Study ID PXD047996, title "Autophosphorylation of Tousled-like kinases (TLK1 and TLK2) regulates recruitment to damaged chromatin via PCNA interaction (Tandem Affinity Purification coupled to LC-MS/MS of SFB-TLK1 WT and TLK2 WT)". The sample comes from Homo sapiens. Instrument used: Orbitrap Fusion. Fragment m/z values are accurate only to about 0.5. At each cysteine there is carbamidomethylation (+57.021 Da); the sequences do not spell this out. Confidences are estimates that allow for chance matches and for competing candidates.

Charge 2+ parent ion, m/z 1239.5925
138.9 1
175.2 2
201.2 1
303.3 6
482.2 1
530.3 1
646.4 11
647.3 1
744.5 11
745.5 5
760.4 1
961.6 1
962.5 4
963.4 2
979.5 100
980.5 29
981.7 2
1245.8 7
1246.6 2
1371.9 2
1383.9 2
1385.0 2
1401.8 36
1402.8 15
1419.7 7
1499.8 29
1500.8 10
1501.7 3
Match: unidentified